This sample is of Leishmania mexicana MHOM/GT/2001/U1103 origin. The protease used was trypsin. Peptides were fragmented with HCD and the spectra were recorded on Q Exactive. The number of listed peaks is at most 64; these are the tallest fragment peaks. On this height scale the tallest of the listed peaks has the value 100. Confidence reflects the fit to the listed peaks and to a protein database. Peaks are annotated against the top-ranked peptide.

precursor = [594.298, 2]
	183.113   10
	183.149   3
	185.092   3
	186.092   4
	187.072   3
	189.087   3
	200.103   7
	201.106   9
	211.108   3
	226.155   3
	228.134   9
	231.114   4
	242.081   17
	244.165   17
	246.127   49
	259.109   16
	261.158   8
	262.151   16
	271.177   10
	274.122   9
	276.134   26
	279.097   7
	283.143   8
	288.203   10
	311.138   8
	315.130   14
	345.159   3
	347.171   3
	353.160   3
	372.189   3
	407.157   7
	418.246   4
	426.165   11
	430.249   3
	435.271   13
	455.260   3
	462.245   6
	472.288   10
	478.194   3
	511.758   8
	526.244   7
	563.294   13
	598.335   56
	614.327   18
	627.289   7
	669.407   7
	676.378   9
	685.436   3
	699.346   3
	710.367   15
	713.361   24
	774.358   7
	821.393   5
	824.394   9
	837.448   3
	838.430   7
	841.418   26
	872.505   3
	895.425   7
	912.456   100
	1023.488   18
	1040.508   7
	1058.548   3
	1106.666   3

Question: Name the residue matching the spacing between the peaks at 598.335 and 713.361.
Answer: The distance between the peaks is 115.026, which fits the residue mass of aspartate (D), 115.027.

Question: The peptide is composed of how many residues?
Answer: It contains 9 residues.

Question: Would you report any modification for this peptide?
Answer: None.

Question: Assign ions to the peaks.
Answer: 288.20 y2 +LR | 435.27 y3 +F | 598.34 y4 +Y | 713.36 y5 +D | 841.42 y6 +Q | 912.46 y7 +A | 1040.51 y8 +Q | 276.13 b2 +FQ | 347.17 b3 +A | 271.18 y2-NH3 | 418.25 y3-NH3 | 824.39 y6-NH3 | 895.43 y7-NH3 | 1023.49 y8-NH3 | 511.76 y8-H2O++ | 259.11 b2-NH3 | 200.10 int QA | 261.16 int FL | 279.10 int DY | 283.14 int YF-CO | 311.14 int YF | 315.13 int AQD | 407.16 int QDY | 426.17 int DYF | 478.19 int AQDY

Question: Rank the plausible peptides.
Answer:
- FQAQDYFLR (0.99)

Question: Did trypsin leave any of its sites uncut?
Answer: None were missed.

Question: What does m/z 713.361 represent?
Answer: The m/z 713.361 peak is y5, meaning the last 5 residues (DYFLR), charge 1+.

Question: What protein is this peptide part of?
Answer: Soluble n-ethylmaleimide sensitive factor,putative (LMXM_20_1690, E9AUV0), residues 183 to 191.

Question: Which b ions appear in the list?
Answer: b2 and b3.